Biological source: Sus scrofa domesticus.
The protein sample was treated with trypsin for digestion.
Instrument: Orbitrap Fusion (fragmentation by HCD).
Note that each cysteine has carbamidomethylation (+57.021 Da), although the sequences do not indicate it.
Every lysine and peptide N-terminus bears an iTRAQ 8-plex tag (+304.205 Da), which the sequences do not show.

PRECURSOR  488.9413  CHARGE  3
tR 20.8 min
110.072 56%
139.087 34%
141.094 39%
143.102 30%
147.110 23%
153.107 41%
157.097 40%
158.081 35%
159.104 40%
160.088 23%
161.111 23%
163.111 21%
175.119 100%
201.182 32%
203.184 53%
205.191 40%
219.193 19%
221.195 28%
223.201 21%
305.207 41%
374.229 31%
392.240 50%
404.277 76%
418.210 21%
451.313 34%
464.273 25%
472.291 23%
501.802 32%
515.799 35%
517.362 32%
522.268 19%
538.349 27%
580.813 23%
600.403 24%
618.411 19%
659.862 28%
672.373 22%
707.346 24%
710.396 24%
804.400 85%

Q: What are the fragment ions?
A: 175.12: y1 +R; 522.27: y4 +SPY; 707.35: y6 +GQ; 804.40: y7 +P; 392.24: b1 +S; 472.29: b6^2+; 515.80: b7^2+ +S; 418.21: y3-NH3

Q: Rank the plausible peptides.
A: SIRPGQSPYR
Conf.: near certain, 99%
Next best: -